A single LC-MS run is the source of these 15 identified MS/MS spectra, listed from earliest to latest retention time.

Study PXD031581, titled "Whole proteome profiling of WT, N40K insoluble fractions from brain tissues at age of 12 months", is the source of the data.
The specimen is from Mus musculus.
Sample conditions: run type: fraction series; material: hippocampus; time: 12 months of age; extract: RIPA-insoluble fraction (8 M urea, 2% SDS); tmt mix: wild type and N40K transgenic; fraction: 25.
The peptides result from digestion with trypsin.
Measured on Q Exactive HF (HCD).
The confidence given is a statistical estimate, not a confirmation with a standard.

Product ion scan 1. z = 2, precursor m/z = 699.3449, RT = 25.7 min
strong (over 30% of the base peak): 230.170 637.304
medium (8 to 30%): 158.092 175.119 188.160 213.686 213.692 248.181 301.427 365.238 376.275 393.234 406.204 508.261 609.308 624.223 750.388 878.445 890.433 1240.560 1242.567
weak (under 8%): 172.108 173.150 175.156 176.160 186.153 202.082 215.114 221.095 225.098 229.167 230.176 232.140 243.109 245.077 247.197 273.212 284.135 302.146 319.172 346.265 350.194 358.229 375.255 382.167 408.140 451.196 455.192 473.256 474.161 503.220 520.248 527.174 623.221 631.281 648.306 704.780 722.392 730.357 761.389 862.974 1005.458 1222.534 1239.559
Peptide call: (+229.16)-YDELQNSSGR
Reliability: 99%
Also possible: none close
Modified residues: a TMT 6/10/11-plex tag on the N-terminus
Molecular formula: C55[13C]4H93N16[15N]O22
Theoretical neutral mass: 1396.6786 Da
Species: Mus musculus
Fragment annotation: 230.170 = cleaved tag | 637.304 = b3 | 175.119 = y1 | 890.433 = y8 | 158.092 = y1-NH3 | 508.261 = b2 | 750.388 = b4 | 878.445 = b5 | 609.308 = a3 | 365.238 = a1 | 393.234 = b1 | 406.204 = y4 | 503.220 = y5-NH3 | 761.389 = y7 | 302.146 = y3-NH3 | 215.114 = y2-NH3 | 722.392 = a4 | 232.140 = y2 | 1005.458 = y9 | 648.306 = y6 | 319.172 = y3 | 631.281 = y6-NH3 | 520.248 = y5

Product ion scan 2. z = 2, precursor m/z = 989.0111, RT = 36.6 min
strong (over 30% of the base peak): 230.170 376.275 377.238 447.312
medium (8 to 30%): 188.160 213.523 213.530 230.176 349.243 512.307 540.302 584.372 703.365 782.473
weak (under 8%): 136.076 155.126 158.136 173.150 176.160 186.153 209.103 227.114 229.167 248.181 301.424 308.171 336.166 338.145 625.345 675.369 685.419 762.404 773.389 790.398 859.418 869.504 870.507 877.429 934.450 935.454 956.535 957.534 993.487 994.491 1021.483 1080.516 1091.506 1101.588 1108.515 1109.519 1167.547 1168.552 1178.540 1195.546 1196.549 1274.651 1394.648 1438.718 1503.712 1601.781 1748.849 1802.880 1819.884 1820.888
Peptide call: (+229.16)-FYYSSGSSSPTHAK(+229.16)
Reliability: 99%
Also possible: none close
Modified residues: a TMT 6/10/11-plex tag on the N-terminus and a TMT 6/10/11-plex tag on K14
Molecular formula: C84[13C]8H135N19[15N]2O27
Theoretical neutral mass: 1976.0045 Da
Species: Mus musculus
Fragment annotation: 230.170 = cleaved tag | 377.238 = b1 | 447.312 = y2 | 376.275 = y1 | 540.302 = b2 | 349.243 = a1 | 782.473 = y5 | 584.372 = y3 | 703.365 = b3 | 512.307 = a2 | 790.398 = b4 | 675.369 = a3 | 1021.483 = b7 | 136.076 = imm. Y | 1195.546 = b9 | 1109.519 = b8 M+1 | 877.429 = b5 | 1108.515 = b8 | 209.103 = HA internal | 935.454 = b6 M+1 | 934.450 = b6 | 870.507 = y6 M+1 | 1274.651 = y11 | 685.419 = y4 | 869.504 = y6 | 859.418 = b5-H2O | 762.404 = a4 | 994.491 = a7 M+1 | 993.487 = a7 | 1080.516 = a8 | 957.534 = y7 M+1 | 336.166 = PTH internal | 956.535 = y7 | 1167.547 = a9

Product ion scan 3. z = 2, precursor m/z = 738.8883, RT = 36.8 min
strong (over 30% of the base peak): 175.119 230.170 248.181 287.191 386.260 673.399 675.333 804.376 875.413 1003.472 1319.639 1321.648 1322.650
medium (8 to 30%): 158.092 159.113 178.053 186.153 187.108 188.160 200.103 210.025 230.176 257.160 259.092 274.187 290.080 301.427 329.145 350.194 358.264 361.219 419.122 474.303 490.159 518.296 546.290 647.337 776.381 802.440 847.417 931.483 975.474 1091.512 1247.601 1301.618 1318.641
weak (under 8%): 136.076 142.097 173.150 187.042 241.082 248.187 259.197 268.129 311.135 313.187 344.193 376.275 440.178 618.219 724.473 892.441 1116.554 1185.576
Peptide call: (+229.16)-GVC(+57.02)EEAQLSVR
Reliability: 99%
Also possible: none close
Modified residues: a TMT 6/10/11-plex tag on the N-terminus and carbamidomethylation on C3
Molecular formula: C58[13C]4H106N17[15N]O21S
Theoretical neutral mass: 1475.7605 Da
Species: Mus musculus
Fragment annotation: 175.119 = y1 | 230.170 = cleaved tag | 804.376 = b5 | 287.191 = b1 | 875.413 = b6 | 675.333 = b4 | 1003.472 = b7 | 386.260 = b2 | 673.399 = y6 | 358.264 = a2 | 546.290 = b3 | 419.122 = C(+57.02)EE internal | 158.092 = y1-NH3 | 290.080 = C(+57.02)E internal | 200.103 = AQ internal | 159.113 = SV-CO internal | 776.381 = a5 | 187.108 = SV internal | 802.440 = y7 | 257.160 = y2-NH3 | 1091.512 = y9 | 490.159 = C(+57.02)EEA internal | 361.219 = y3 | 647.337 = a4 | 975.474 = a7 | 474.303 = y4 | 274.187 = y2 | 931.483 = y8 | 847.417 = a6 | 259.092 = EE internal | 518.296 = a3 | 329.145 = EAQ internal | 344.193 = y3-NH3 | 311.135 = EAQ-H2O internal | 1185.576 = b9-H2O | 259.197 = a1 | 1116.554 = b8 | 313.187 = AQL internal | 241.082 = EE-H2O internal

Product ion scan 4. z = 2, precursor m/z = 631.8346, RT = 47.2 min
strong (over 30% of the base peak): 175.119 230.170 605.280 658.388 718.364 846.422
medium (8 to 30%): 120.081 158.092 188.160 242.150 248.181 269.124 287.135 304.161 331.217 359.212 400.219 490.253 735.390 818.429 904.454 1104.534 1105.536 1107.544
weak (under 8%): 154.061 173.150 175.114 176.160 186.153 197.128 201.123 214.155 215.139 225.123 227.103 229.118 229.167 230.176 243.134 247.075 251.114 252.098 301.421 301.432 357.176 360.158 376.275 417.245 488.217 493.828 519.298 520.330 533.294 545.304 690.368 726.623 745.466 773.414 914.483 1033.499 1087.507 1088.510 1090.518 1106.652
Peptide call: (+229.16)-EMDLQIER
Reliability: 99%
Also possible: none close
Modified residues: a TMT 6/10/11-plex tag on the N-terminus
Molecular formula: C50[13C]4H92N13[15N]O18S
Theoretical neutral mass: 1261.6539 Da
Species: Mus musculus
Fragment annotation: 605.280 = b3 | 175.119 = y1 | 230.170 = cleaved tag | 658.388 = y5 | 846.422 = b5 | 718.364 = b4 | 359.212 = b1 | 158.092 = y1-NH3 | 331.217 = a1 | 242.150 = LQ internal | 904.454 = y7 | 287.135 = y2-NH3 | 490.253 = b2 | 818.429 = a5 | 304.161 = y2 | 400.219 = y3-NH3 | 247.075 = MD internal | 243.134 = IE internal | 417.245 = y3 | 201.123 = DL-CO internal | 229.118 = DL internal | 357.176 = DLQ internal | 215.139 = IE-CO internal | 773.414 = y6 | 214.155 = LQ-CO internal | 225.123 = IE-H2O internal | 360.158 = MDL internal | 488.217 = MDLQ internal | 545.304 = y4 | 690.368 = a4

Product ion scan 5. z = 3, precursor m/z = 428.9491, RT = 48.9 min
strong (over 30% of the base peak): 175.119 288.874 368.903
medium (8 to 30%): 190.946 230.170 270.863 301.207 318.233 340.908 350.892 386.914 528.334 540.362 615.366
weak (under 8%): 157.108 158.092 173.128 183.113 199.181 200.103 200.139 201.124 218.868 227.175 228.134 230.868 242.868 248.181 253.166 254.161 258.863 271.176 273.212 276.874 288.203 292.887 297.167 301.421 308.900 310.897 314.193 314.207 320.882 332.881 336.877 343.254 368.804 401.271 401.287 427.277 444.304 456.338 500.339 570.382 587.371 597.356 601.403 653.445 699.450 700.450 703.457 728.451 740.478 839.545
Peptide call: (+229.16)-AQVSLLIRR
Reliability: 99%
Also possible: none close
Modified residues: a TMT 6/10/11-plex tag on the N-terminus
Molecular formula: C54[13C]4H106N17[15N]O14
Theoretical neutral mass: 1283.8240 Da
Species: Mus musculus
Fragment annotation: 175.119 = y1 | 230.170 = cleaved tag | 301.207 = b1 | 528.334 = b3 | 615.366 = b4 | 540.362 = y4-NH3 | 740.478 = y6-NH3 | 427.277 = y3-NH3 | 158.092 = y1-NH3 | 500.339 = a3 | 401.271 = a2 | 597.356 = b4-H2O | 157.108 = y1-H2O | 653.445 = y5-NH3 | 728.451 = b5 | 839.545 = y7-NH3 | 444.304 = y3 | 273.212 = a1 | 587.371 = a4 | 314.207 = SLL internal | 314.193 = y2-NH3

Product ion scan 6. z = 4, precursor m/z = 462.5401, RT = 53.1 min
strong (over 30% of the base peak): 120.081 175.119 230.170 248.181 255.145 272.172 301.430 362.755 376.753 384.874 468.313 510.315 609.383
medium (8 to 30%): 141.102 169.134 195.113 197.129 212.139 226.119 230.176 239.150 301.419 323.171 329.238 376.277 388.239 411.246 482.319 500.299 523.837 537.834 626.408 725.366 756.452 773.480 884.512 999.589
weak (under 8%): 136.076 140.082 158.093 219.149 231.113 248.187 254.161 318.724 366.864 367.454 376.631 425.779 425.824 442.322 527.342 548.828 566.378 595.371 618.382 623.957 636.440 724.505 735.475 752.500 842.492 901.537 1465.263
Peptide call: (+229.16)-VRPVAPPQFVVRPR
Reliability: 99%
Also possible: none close
Modified residues: a TMT 6/10/11-plex tag on the N-terminus
Molecular formula: C83[13C]4H144N25[15N]O18
Theoretical neutral mass: 1846.1256 Da
Species: Mus musculus
Fragment annotation: 120.081 = imm. F | 468.313 = b2-NH3 | 376.753 = b5++ | 230.170 = cleaved tag | 272.172 = y2 | 510.315 = y4-NH3 | 175.119 = y1 | 255.145 = y2-NH3 | 609.383 = y5-NH3 | 756.452 = y6-NH3 | 169.134 = PV-CO internal | 226.119 = PQ internal | 329.238 = b1 | 197.129 = PV internal | 195.113 = PP internal | 626.408 = y5 | 411.246 = y3-NH3 | 773.480 = y6 | 323.171 = PPQ internal | 537.834 = b8++ | 884.512 = y7-NH3 | 158.093 = y1-NH3 | 254.161 = y2-H2O | 527.342 = y4 | 901.537 = y7 | 735.475 = b5-NH3 | 752.500 = b5 | 724.505 = a5

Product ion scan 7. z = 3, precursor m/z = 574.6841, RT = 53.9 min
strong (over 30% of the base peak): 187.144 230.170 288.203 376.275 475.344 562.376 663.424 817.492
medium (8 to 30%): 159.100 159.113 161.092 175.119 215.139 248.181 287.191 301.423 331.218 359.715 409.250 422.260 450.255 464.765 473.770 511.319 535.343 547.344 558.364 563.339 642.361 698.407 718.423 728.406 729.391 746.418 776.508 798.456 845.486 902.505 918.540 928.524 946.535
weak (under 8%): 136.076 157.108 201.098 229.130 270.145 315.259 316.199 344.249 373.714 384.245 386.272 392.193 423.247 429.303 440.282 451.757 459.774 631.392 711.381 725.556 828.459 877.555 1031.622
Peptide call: (+229.16)-RAAMSVTLTSVK(+229.16)
Reliability: 99%
Also possible: none close
Modified residues: a TMT 6/10/11-plex tag on the N-terminus and a TMT 6/10/11-plex tag on K12
Molecular formula: C69[13C]8H138N18[15N]2O21S
Theoretical neutral mass: 1721.0275 Da
Species: Mus musculus
Fragment annotation: 376.275 = y1 | 230.170 = cleaved tag | 663.424 = y4 | 562.376 = y3 | 475.344 = y2 | 817.492 = a6 | 187.144 = TL-CO internal | 746.418 = b5 | 511.319 = b3-NH3 | 918.540 = a7 | 642.361 = b4-NH3 | 729.391 = b5-NH3 | 473.770 = b7++ | 928.524 = b7-H2O | 776.508 = y5 | 464.765 = b7-H2O++ | 946.535 = b7 | 718.423 = a5 | 215.139 = TL internal | 845.486 = b6 | 728.406 = b5-H2O | 373.714 = b5++ | 440.282 = b2-NH3 | 828.459 = b6-NH3 | 423.247 = b6++ | 386.272 = b1 | 877.555 = y6

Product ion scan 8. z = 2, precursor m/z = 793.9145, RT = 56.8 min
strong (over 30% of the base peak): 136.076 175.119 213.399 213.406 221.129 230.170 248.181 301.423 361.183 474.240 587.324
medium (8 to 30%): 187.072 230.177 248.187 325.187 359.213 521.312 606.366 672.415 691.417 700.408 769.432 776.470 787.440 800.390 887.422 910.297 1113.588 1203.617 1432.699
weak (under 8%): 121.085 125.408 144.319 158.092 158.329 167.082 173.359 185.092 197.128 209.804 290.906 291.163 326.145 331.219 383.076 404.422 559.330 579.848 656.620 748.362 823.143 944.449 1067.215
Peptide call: (+229.16)-EDLLSPVQDADR
Reliability: 99%
Also possible: none close
Modified residues: a TMT 6/10/11-plex tag on the N-terminus
Molecular formula: C64[13C]4H112N17[15N]O25
Theoretical neutral mass: 1585.8151 Da
Species: Mus musculus
Fragment annotation: 175.119 = y1 | 474.240 = b2 | 230.170 = cleaved tag | 361.183 = y3 | 587.324 = b3 | 700.408 = b4 | 1113.588 = y10 | 769.432 = b5-H2O | 787.440 = b5 | 800.390 = y7 | 359.213 = b1 | 887.422 = y8 | 672.415 = a4 | 325.187 = PVQ internal | 559.330 = a3 | 158.092 = y1-NH3 | 331.219 = a1

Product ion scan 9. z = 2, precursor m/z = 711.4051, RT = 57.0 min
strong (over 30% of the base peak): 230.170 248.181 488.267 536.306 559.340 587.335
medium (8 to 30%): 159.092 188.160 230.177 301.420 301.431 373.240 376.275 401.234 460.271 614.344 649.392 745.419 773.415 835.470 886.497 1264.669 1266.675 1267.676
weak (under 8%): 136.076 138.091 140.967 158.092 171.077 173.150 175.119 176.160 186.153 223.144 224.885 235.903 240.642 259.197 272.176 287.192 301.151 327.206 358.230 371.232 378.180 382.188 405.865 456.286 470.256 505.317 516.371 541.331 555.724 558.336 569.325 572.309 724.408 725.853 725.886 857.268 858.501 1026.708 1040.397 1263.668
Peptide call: (+229.16)-GNSVWLC(+57.02)K(+229.16)
Reliability: 99%
Also possible: none close
Modified residues: a TMT 6/10/11-plex tag on the N-terminus, carbamidomethylation on C7 and a TMT 6/10/11-plex tag on K8
Molecular formula: C58[13C]8H106N14[15N]2O16S
Theoretical neutral mass: 1420.7903 Da
Species: Mus musculus
Fragment annotation: 230.170 = cleaved tag | 488.267 = b3 | 587.335 = b4 | 536.306 = y2 | 559.340 = a4 | 773.415 = b5 | 376.275 = y1 | 460.271 = a3 | 649.392 = y3 | 835.470 = y4 | 401.234 = b2 | 886.497 = b6 | 159.092 = imm. W | 373.240 = a2 | 745.419 = a5 | 287.192 = b1 | 470.256 = b3-H2O | 858.501 = a6 | 259.197 = a1 | 301.151 = NSV internal | 569.325 = b4-H2O

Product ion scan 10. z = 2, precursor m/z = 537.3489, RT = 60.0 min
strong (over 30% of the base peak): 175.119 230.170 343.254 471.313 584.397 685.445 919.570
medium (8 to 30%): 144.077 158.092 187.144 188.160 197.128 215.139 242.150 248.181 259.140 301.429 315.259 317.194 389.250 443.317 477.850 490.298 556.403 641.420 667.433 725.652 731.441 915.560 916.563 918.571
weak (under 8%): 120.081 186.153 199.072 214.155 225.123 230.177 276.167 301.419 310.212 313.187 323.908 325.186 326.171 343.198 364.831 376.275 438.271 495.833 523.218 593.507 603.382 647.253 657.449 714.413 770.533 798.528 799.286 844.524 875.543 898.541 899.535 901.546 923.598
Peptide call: (+229.16)-LQITLTR
Reliability: 99%
Also possible: none close
Modified residues: a TMT 6/10/11-plex tag on the N-terminus
Molecular formula: C45[13C]4H89N12[15N]O13
Theoretical neutral mass: 1072.6807 Da
Species: Mus musculus
Fragment annotation: 230.170 = cleaved tag | 175.119 = y1 | 471.313 = b2 | 343.254 = b1 | 685.445 = b4 | 584.397 = b3 | 158.092 = y1-NH3 | 259.140 = y2-NH3 | 315.259 = a1 | 731.441 = y6 | 556.403 = a3 | 215.139 = IT internal | 667.433 = b4-H2O | 187.144 = IT-CO internal | 242.150 = QI internal | 197.128 = IT-H2O internal | 490.298 = y4 | 389.250 = y3 | 443.317 = a2 | 276.167 = y2 | 603.382 = y5 | 798.528 = b5 | 214.155 = QI-CO internal | 714.413 = y6-NH3 | 657.449 = a4 | 343.198 = QIT internal | 325.186 = QIT-H2O internal | 770.533 = a5

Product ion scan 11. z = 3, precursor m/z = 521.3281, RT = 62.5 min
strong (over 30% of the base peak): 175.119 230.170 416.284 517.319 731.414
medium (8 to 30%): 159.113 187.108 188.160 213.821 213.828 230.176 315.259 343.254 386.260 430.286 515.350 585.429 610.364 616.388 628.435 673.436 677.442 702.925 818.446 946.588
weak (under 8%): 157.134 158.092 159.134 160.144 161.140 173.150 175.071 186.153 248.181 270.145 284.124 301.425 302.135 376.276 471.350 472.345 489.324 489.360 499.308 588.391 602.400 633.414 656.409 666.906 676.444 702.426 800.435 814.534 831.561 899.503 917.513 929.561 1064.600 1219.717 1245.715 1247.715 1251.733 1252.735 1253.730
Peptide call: (+229.16)-LSSVDSVLK(+229.16)R
Reliability: 99%
Also possible: none close
Modified residues: a TMT 6/10/11-plex tag on the N-terminus and a TMT 6/10/11-plex tag on K9
Molecular formula: C63[13C]8H126N16[15N]2O20
Theoretical neutral mass: 1560.9605 Da
Species: Mus musculus
Fragment annotation: 230.170 = cleaved tag | 175.119 = y1 | 731.414 = b5 | 416.284 = y5++ | 517.319 = b3 | 159.113 = SV-CO internal | 343.254 = b1 | 628.435 = y3-NH3 | 818.446 = b6 | 430.286 = b2 | 515.350 = y2-NH3 | 315.259 = a1 | 616.388 = b4 | 946.588 = y6 | 187.108 = SV internal | 610.364 = y9++ | 471.350 = LK(+229.16) internal | 489.324 = a3 | 499.308 = b3-H2O | 800.435 = b6-H2O | 158.092 = y1-NH3 | 1219.717 = y9 | 831.561 = y5 | 929.561 = y6-NH3 | 814.534 = y5-NH3 | 302.135 = SVD internal | 175.071 = SS internal | 588.391 = a4 | 917.513 = b7 | 899.503 = b7-H2O | 284.124 = SVD-H2O internal

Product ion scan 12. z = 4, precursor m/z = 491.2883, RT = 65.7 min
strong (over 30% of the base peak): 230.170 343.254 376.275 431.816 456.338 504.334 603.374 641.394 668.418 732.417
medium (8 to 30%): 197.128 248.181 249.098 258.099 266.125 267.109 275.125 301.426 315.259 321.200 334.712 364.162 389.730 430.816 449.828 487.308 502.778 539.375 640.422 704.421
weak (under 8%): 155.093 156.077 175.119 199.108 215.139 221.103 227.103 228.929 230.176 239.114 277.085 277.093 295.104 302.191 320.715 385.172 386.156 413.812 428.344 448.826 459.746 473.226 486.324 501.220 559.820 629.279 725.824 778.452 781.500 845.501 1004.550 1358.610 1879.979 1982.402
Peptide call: (+229.16)-LLM(+15.99)EIIPEHHQK(+229.16)
Reliability: 99%
Also possible: none close
Modified residues: a TMT 6/10/11-plex tag on the N-terminus, oxidation on M3 and a TMT 6/10/11-plex tag on K12
Molecular formula: C83[13C]8H150N20[15N]2O23S
Theoretical neutral mass: 1961.1174 Da
Fragment annotation: 456.338 = b2 | 504.334 = y2 | 732.417 = b4 | 641.394 = y3 | 376.275 = y1 | 230.170 = cleaved tag | 343.254 = b1 | 603.374 = b3 | 668.418 = b4-CH4SO | 364.162 = PEH internal | 539.375 = b3-CH4SO | 321.200 = y3++ | 487.308 = y2-NH3 | 315.259 = a1 | 275.125 = HH internal | 704.421 = a4 | 502.778 = y6++ | 249.098 = EH-H2O internal | 267.109 = EH internal | 389.730 = y4++ | 266.125 = HQ internal | 486.324 = y2-H2O | 428.344 = a2 | 277.085 = M(+15.99)E internal | 199.108 = PE-CO internal | 227.103 = PE internal | 845.501 = b5 | 781.500 = b5-CH4SO | 239.114 = EH-CO internal | 501.220 = PEHH internal | 1004.550 = y6 | 629.279 = PEHHQ internal | 778.452 = y4

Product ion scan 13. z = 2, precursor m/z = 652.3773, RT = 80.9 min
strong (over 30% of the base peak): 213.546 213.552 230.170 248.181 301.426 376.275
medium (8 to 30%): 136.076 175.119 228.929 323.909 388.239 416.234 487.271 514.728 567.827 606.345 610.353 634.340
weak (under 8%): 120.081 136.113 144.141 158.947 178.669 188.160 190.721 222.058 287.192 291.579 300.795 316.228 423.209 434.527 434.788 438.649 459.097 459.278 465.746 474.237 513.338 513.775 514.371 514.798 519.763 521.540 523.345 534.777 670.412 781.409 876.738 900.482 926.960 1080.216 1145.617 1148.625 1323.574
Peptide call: (+229.16)-GEAFFFK(+229.16)
Reliability: 99%
Also possible: none close
Modified residues: a TMT 6/10/11-plex tag on the N-terminus and a TMT 6/10/11-plex tag on K7
Molecular formula: C59[13C]8H96N10[15N]2O14
Theoretical neutral mass: 1302.7378 Da
Species: Mus musculus
Fragment annotation: 230.170 = cleaved tag | 376.275 = y1 | 634.340 = b4 | 416.234 = b2 | 487.271 = b3 | 606.345 = a4 | 388.239 = a2 | 120.081 = imm. F | 523.345 = y2 | 781.409 = b5 | 287.192 = b1 | 670.412 = y3 | 459.278 = a3

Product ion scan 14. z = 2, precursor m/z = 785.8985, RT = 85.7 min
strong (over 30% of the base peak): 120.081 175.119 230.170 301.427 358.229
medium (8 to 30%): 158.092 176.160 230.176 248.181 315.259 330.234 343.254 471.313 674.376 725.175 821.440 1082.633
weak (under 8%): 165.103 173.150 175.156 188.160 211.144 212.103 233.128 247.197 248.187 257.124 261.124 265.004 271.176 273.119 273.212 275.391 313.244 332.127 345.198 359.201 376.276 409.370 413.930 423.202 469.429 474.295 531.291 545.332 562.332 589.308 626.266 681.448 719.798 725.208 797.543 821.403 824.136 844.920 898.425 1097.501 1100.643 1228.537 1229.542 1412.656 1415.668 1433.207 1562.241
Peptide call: (+229.16)-IMAEFFQQGDR
Reliability: 99%
Also possible: none close
Modified residues: a TMT 6/10/11-plex tag on the N-terminus
Molecular formula: C67[13C]4H108N17[15N]O20S
Theoretical neutral mass: 1569.7813 Da
Fragment annotation: 230.170 = cleaved tag | 175.119 = y1 | 120.081 = imm. F | 821.440 = b5 | 674.376 = b4 | 315.259 = a1 | 158.092 = y1-NH3 | 343.254 = b1 | 474.295 = b2 | 332.127 = MAE internal | 545.332 = b3 | 1229.542 = y10 M+1 | 423.202 = FFQ internal | 1228.537 = y10 | 1097.501 = y9 | 273.119 = y2-NH3

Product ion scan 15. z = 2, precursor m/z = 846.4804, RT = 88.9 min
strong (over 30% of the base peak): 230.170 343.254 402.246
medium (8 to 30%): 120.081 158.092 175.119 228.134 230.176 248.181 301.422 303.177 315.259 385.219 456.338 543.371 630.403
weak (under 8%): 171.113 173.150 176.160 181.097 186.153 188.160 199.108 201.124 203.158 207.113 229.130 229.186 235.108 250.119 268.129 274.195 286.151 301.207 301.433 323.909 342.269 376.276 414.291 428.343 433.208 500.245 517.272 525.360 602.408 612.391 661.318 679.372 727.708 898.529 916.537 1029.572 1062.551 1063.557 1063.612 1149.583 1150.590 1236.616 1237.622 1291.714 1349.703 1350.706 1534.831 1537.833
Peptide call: (+229.16)-LISSPTSFIDVGAR
Reliability: 99%
Also possible: none close
Modified residues: a TMT 6/10/11-plex tag on the N-terminus
Molecular formula: C73[13C]4H127N18[15N]O23
Theoretical neutral mass: 1690.9457 Da
Species: Mus musculus
Fragment annotation: 230.170 = cleaved tag | 402.246 = y4 | 343.254 = b1 | 175.119 = y1 | 315.259 = a1 | 456.338 = b2 | 120.081 = imm. F | 543.371 = b3 | 158.092 = y1-NH3 | 228.134 = VGA internal | 385.219 = y4-NH3 | 303.177 = y3 | 630.403 = b4 | 286.151 = y3-NH3 | 1237.622 = y12 M+1 | 1236.616 = y12 | 428.343 = a2 | 661.318 = PTSFID internal | 602.408 = a4 | 433.208 = PTSF internal | 199.108 = PT internal | 612.391 = b4-H2O | 181.097 = PT-H2O internal | 1349.703 = y13 | 500.245 = y5-NH3 | 229.130 = y2-NH3 | 207.113 = SF-CO internal | 235.108 = SF internal | 1062.551 = y10 | 517.272 = y5 | 201.124 = IS internal | 1149.583 = y11 | 171.113 = PT-CO internal | 525.360 = b3-H2O